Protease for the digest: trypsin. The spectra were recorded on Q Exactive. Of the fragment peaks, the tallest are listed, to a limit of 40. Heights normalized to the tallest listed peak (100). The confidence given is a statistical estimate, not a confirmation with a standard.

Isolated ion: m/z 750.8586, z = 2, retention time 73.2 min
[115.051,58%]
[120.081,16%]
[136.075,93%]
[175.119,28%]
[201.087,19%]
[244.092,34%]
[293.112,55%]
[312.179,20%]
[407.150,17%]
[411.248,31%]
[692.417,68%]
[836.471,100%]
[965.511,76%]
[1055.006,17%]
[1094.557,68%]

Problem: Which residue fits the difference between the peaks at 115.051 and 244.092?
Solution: Gap of 129.041 observed, consistent with residue mass 129.043 for glutamate (E).

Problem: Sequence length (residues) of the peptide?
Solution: The peptide has 13 residues.

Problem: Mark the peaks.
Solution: 115.051 [b_1] | 136.075 [imm Y] | 175.119 [y_1] | 244.092 [b_2] | 293.112 [internal EY] | 312.179 [y_2] | 407.150 [b_3] | 411.248 [y_3] | 692.417 [y_6] | 836.471 [y_8] | 965.511 [y_9] | 1094.557 [y_10]

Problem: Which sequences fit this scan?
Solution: (carb)-AEYEESGPAIVHR (90%)

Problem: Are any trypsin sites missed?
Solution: There are none.

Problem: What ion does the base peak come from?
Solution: You are looking at y_8 at m/z 836.471, which corresponds to the last 8 residues (SGPAIVHR), charge 1+.

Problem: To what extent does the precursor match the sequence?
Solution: Referenced to the computed m/z of 750.8575, the error is +1.4 ppm.

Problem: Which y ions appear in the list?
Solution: y1, y2, y3, y6, y8, y9 and y10.